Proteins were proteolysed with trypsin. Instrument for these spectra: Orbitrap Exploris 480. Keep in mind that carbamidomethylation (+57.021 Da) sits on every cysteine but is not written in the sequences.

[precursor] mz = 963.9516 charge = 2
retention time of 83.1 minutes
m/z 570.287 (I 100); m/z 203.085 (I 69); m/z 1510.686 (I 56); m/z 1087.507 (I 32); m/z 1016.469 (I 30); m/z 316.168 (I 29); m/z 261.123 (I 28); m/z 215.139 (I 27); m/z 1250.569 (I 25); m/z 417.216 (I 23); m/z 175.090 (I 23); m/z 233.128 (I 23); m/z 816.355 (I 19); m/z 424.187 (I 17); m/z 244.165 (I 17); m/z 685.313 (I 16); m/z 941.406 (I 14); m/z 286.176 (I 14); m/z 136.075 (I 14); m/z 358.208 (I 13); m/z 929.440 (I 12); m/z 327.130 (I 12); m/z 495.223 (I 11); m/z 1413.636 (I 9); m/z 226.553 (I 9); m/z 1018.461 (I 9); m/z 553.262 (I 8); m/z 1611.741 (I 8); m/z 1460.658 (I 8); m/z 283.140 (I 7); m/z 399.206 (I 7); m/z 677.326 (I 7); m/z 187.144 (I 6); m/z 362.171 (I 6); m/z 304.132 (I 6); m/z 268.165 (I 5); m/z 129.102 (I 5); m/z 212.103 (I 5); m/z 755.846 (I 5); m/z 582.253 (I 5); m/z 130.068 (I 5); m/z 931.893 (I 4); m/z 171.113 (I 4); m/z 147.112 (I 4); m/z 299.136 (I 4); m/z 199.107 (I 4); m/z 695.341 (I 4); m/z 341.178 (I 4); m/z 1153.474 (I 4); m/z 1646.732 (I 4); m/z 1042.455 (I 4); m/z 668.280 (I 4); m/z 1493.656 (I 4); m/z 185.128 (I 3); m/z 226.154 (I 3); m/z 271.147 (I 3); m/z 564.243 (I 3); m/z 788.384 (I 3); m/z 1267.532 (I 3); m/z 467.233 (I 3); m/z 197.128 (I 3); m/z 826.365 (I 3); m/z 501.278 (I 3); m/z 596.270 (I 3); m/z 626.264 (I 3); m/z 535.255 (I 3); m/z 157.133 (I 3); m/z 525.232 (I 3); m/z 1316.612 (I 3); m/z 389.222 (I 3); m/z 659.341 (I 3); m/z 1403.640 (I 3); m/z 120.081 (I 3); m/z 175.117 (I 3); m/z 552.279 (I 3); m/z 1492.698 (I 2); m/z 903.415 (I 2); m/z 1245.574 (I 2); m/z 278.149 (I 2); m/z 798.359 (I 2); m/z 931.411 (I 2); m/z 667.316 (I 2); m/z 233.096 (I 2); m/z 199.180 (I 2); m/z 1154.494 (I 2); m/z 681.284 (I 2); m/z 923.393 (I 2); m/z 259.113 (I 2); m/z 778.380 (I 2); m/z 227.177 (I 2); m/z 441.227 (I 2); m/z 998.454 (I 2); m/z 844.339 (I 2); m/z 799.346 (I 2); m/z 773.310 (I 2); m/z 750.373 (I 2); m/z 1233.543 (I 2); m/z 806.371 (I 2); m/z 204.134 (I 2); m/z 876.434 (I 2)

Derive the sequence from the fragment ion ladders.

The 2+ precursor at m/z 963.9516 corresponds to a neutral mass of 1925.889 Da.

Reading the y ions from the C-terminus, with water plus a proton (19.018) as the start:
y1 147.112: +128.094 = K
y2 244.165: +97.053 = P
y3 358.208: +114.043 = N
y5 570.287: +212.079 = perhaps D + P (order unknown)
y6 685.313: +115.026 = D
y7 816.355: +131.042 = M
y8 929.440: +113.085 = L/I
y9 1016.469: +87.029 = S
y10 1087.507: +71.038 = A
y11 1250.569: +163.062 = Y
y12 1413.636: +163.067 = Y
y13 1510.686: +97.050 = P
y14 1611.741: +101.055 = T
Delta mass, final y ion to intact peptide (MH+): 315.15 = a gap that this step does not resolve

b-ion ladder, read starting at the N-terminus, from a single proton (1.007):
b2 203.085: +202.078 = perhaps A + M, or D + S, or T + T (order unknown)
b3 316.168: +113.083 = L/I
b4 417.216: +101.048 = T
b6 677.326: +260.110 = perhaps L/I + M(+15.99), or P + Y (order unknown)

Reading, N- to C-terminus: [gap 202.078]LTPYYASLMD[gap 212.079]NPK (unresolved stretches are given as masses). Any L could be I.

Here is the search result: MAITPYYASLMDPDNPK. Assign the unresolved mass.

MA weighs 202.078, for the gap of 202.078.
PD weighs 212.080, for the gap of 212.079.
Calculated mass 1925.890 Da; observed 1925.889 Da.

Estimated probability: 0.99
Annotated peaks:
129.10: y1-H2O
136.08: imm(Y)
147.11: y1
157.13: int. AI-CO
171.11: int. TP-CO
175.09: a2
185.13: int. AI
187.14: int. IT-CO
197.13: int. IT-H2O
199.11: int. TP
203.09: b2
212.10: int. NP
215.14: int. IT
226.15: y2-H2O
233.13: int. PY-CO
244.17: y2
261.12: int. PY
268.17: int. AIT-H2O
286.18: int. AIT
316.17: b3
327.13: int. PDN
341.18: y3-NH3
358.21: y3
362.17: int. TPY
389.22: a4
399.21: b4-H2O
417.22: b4
424.19: int. PYY
495.22: int. PYYA
525.23: int. TPYY
535.26: y10-H2O 2+
552.28: y5-H2O
553.26: y5-NH3
570.29: y5
582.25: int. PYYAS
677.33: b6
685.31: y6
695.34: int. PYYASL
755.85: y13 2+
806.37: y14 2+
816.36: y7
929.44: y8
1016.47: y9
1087.51: y10
1233.54: y11-NH3
1250.57: y11
1413.64: y12
1493.66: y13-NH3
1510.69: y13
1611.74: y14